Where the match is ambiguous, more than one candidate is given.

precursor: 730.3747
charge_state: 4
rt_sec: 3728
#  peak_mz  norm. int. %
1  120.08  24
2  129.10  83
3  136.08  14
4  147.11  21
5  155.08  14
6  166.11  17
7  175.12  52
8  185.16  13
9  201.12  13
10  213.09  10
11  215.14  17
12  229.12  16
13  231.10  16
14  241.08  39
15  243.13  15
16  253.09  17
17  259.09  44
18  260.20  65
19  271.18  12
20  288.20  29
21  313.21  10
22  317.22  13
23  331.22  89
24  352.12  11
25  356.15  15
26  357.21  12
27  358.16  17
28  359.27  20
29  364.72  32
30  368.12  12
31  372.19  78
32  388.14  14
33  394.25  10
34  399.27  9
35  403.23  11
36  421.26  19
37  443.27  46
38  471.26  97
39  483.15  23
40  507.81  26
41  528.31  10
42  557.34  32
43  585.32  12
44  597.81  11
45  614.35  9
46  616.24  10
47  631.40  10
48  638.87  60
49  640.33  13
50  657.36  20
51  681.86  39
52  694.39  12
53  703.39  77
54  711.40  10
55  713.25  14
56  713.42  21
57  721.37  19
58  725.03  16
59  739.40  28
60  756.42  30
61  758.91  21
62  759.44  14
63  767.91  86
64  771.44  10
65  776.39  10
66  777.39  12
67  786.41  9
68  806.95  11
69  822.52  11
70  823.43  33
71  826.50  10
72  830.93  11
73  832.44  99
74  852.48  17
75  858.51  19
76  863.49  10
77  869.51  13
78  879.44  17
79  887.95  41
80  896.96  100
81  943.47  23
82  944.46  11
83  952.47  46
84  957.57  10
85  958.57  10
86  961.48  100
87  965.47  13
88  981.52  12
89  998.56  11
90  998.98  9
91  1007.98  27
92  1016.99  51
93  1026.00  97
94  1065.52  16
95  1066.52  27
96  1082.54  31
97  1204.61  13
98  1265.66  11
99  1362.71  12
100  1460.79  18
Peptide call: [Acetyl]-KKVEEVLEEEEEEYVVEKVLDRR, probability 85%
Modified residues: acetylation on the N-terminus; Elemental formula: C127H208N32O46; Monoisotopic mass: 2917.4920 Da; Protein match: Chromobox protein homolog 1 (CBX1, P83916)
Fragment ions:
m/z 175.12: y1
m/z 331.22: y2
m/z 166.11: y2(2+)
m/z 507.81: y8(2+)
m/z 557.34: y9(2+)
m/z 638.87: y10(2+)
m/z 703.39: y11(2+)
m/z 767.91: y12(2+)
m/z 832.44: y13(2+)
m/z 896.96: y14(2+)
m/z 961.48: y15(2+)
m/z 1026.00: y16(2+)
m/z 1082.54: y17(2+)
m/z 313.21: y2-18
m/z 694.39: y11-18(2+)
m/z 758.91: y12-18(2+)
m/z 823.43: y13-18(2+)
m/z 887.95: y14-18(2+)
m/z 952.47: y15-18(2+)
m/z 1016.99: y16-18(2+)
m/z 201.12: int. VE-28
m/z 215.14: int. LE-28
m/z 229.12: int. VE
m/z 231.10: int. EE-28
m/z 241.08: int. EE-18
m/z 243.13: int. LE
m/z 259.09: int. EE
m/z 357.21: int. KVE
m/z 358.16: int. VEE
m/z 388.14: int. EEE
m/z 136.08: Imm-Y

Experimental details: Species sampled: Homo sapiens. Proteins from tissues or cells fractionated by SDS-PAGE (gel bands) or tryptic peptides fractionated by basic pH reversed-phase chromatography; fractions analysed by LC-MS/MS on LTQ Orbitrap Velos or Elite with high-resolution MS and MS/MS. Experimental condition: clinical group: histologically normal; time: adult; material: natural killer cells; extract: basic reversed-phase peptide fractionation; method: basic reversed-phase fractionation, LTQ Orbitrap Elite; fraction: 19. enzyme=trypsin. These are HCD spectra.